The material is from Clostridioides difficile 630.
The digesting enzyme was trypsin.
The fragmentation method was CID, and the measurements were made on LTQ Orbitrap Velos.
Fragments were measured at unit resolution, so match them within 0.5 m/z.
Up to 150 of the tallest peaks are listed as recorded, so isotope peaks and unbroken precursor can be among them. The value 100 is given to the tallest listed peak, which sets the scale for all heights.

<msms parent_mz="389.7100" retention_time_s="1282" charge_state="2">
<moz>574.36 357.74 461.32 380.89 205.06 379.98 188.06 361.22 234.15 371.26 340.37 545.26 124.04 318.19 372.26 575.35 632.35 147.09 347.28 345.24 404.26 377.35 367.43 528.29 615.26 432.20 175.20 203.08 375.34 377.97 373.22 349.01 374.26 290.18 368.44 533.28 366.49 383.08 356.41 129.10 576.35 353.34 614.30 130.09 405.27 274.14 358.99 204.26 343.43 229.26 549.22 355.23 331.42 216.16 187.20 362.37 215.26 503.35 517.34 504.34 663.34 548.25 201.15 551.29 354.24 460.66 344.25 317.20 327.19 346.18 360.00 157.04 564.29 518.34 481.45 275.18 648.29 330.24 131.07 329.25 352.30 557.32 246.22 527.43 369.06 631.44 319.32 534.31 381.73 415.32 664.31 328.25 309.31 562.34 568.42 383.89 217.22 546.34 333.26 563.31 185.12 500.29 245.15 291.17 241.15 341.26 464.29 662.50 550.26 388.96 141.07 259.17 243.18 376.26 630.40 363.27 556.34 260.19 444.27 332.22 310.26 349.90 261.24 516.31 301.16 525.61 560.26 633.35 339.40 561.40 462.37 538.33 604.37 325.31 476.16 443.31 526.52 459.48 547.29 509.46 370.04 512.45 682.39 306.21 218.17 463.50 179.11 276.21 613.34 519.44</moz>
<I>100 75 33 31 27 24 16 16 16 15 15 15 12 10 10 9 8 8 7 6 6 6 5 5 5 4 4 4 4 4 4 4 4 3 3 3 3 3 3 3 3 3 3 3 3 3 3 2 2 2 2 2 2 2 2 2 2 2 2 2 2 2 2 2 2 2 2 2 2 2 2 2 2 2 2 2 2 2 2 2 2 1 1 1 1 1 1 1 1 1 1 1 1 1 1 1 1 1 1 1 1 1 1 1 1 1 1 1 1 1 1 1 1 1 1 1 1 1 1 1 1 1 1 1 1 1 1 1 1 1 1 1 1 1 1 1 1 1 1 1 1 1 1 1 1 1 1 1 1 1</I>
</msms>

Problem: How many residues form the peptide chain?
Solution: The peptide is 7 residues long.

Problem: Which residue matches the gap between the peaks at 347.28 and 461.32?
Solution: They sit 114.04 apart, and that matches asparagine (N) (residue mass 114.04).

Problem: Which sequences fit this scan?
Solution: GM[Oxidation]INLSK [almost certain]

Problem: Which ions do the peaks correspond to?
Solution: 129.10 [y(1)-H2O] | 147.09 [y(1)] | 188.06 [b(2)-NH3] | 205.06 [b(2)] | 216.16 [y(2)-H2O] | 234.15 [y(2)] | 290.18 [a(3)] | 318.19 [b(3)] | 347.28 [y(3)] | 361.22 [y(6)²⁺] | 380.89 [precursor-H2O²⁺] | 432.20 [b(4)] | 461.32 [y(4)] | 462.37 [y(4)+i] | 517.34 [a(5)] | 528.29 [b(5)-NH3] | 545.26 [b(5)] | 546.34 [b(5)+i] | 574.36 [y(5)] | 575.35 [y(5)+i] | 614.30 [b(6)-H2O] | 615.26 [b(6)-NH3] | 632.35 [b(6)] | 633.35 [b(6)+i]

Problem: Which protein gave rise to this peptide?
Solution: Peptidase, M24 family (CD630_22610, Q185D0), residues 431 to 437.